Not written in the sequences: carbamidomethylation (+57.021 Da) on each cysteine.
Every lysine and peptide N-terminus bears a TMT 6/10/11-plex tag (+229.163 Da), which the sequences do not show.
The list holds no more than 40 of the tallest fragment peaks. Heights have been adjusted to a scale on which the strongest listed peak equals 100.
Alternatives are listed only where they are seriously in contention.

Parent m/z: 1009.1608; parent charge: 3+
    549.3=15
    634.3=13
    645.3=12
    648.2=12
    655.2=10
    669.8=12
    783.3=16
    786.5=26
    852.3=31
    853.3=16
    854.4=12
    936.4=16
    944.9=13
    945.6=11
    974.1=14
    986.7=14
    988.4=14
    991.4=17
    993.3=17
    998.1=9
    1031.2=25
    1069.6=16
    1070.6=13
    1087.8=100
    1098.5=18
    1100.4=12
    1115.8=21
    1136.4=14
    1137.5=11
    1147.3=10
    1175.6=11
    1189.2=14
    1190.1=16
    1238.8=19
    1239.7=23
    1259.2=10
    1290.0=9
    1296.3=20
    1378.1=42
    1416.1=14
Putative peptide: FGDIHVYEFYASTEGN(deam)IGFVNYPR
Confidence: 0.40
Runners-up: FGDIHVYEFYASTEGNIGFVNYPR with an M+1 precursor (0.20); FGDIHVYEFYASTEGNIGFVN(deam)YPR (0.10)
Precursor neutral mass: 3024.461 Da
Fragment assignments for the leading candidate:
    549.3=15 = y4 or b3
    634.3=13 = none
    645.3=12 = none
    648.2=12 = y5
    655.2=10 = none
    669.8=12 = none
    783.3=16 = none
    786.5=26 = b11^2
    852.3=31 = y7
    853.3=16 = y7 iso1
    854.4=12 = none
    936.4=16 = none
    944.9=13 = b14^2
    945.6=11 = none
    974.1=14 = none
    986.7=14 = none
    988.4=14 = none
    991.4=17 = none
    993.3=17 = none
    998.1=9 = none
    1031.2=25 = b16^2
    1069.6=16 = none
    1070.6=13 = none
    1087.8=100 = b17^2
    1098.5=18 = none
    1100.4=12 = none
    1115.8=21 = none
    1136.4=14 = none
    1137.5=11 = none
    1147.3=10 = none
    1175.6=11 = none
    1189.2=14 = none
    1190.1=16 = none
    1238.8=19 = y21^2 or b20^2
    1239.7=23 = none
    1259.2=10 = none
    1290.0=9 = none
    1296.3=20 = b21^2
    1378.1=42 = b22^2
    1416.1=14 = none

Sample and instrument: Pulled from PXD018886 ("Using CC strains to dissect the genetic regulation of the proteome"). Source organism: Mus musculus. Sample details: material: liver; strain: Collaborative Cross inbred strains (mixed); mixed: 10 Collaborative Cross mice of both sexes plus pooled reference channel. Cleaved with trypsin. The measurements used Orbitrap Fusion Lumos as the mass spectrometer and CID for fragmentation. The fragment scans are low resolution (about ±0.5 m/z).